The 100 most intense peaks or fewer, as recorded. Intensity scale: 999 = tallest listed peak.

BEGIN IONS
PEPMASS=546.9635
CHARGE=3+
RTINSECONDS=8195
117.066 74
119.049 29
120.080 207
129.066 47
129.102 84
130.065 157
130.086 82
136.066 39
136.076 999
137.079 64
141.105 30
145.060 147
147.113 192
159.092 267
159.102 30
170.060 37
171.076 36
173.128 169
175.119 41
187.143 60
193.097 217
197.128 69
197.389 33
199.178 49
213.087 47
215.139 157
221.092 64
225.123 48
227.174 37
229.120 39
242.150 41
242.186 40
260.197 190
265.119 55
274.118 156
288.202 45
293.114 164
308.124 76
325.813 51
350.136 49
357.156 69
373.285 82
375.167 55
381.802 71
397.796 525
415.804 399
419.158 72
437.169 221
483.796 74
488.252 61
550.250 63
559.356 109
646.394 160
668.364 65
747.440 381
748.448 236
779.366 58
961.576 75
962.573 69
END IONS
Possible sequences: {"SGYELQTLTSWLLK": "confident, 99%"}
Modifications: none | Calculated monoisotopic mass: 1637.8665 Da | Backbone bonds with an ion: 12 of 13 | Precursor neutral mass: 1637.869 Da | Order not shown by the fragments: S1-G2
Assigned peaks:
y1: 147.113
y2: 260.197
y3: 373.285
y3^2: 187.143
y4: 559.356
y5: 646.394
y6: 747.440
y8: 961.576
b2: 145.060
b3: 308.124
b4: 437.169
b5: 550.250
b7: 779.366
y1-H2O: 129.102
y1-NH3: 130.086
y2-H2O: 242.186
b4-H2O: 419.158
a2: 117.066
int(GY-CO): 193.097
int(TL-H2O): 197.128
int(TL): 215.139
int(GY): 221.092
int(LL): 227.174
int(LQ): 242.150
int(YE-CO): 265.119
int(SW): 274.118
int(YE): 293.114
int(GYE): 350.136
int(TSW-H2O): 357.156
int(TSW): 375.167
int(LTSW): 488.252
imm. Y: 136.076
imm. W: 159.092
imm. Y isotope: 137.079
y6 isotope: 748.448
y8 isotope: 962.573

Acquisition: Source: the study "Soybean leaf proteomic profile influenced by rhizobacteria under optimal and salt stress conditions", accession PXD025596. The sample derives from Glycine max. Experimental condition: material: leaf; setting: growth chamber, vermiculite; time: 28 days after planting. For digestion, trypsin was used. The mass spectrometer used for acquisition was Q Exactive HF.